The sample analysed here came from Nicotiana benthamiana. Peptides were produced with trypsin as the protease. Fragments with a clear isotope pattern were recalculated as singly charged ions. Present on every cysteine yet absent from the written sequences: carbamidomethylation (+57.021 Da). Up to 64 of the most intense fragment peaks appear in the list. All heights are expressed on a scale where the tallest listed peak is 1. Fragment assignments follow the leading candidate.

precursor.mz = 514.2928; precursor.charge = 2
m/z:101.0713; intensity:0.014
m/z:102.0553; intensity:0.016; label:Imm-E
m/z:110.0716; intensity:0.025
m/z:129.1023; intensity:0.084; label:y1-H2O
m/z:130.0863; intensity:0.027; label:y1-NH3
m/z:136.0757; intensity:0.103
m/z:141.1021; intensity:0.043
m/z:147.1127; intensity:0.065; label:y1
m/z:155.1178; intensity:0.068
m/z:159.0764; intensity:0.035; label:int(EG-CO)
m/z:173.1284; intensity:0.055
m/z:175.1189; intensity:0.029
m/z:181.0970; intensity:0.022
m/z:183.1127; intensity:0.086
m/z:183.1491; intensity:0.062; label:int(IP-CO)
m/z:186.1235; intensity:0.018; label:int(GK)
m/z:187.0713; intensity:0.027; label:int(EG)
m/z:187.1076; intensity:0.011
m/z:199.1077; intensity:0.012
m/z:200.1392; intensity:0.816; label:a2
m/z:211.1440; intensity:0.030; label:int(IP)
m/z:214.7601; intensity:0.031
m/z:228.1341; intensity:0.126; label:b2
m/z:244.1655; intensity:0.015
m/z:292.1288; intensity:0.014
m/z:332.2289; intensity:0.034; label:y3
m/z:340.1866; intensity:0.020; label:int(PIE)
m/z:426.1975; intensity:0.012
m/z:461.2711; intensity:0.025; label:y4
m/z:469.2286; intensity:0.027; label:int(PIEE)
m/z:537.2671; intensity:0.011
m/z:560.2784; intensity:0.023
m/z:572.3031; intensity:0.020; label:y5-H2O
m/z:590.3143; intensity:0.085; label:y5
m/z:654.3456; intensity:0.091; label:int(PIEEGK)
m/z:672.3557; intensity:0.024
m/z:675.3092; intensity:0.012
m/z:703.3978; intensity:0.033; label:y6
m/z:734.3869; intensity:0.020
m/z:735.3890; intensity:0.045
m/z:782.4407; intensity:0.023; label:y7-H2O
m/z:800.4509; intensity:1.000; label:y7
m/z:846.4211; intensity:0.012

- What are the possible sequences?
  NIPIEEGKK (confidence 99%)

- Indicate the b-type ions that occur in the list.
  b2.

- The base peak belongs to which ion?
  Ion y7 is the peak at m/z 800.4509: the last 7 residues (PIEEGKK), charge 1+.

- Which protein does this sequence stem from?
  4-hydroxy-3-methylbut-2-enyl diphosphate reductase (LOC104248152, A0A1U7YV61, Nicotiana sylvestris), residues 162 to 170 (not unique: other genes encoding it, 3).

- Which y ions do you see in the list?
  y1, y3, y4, y5, y6 and y7.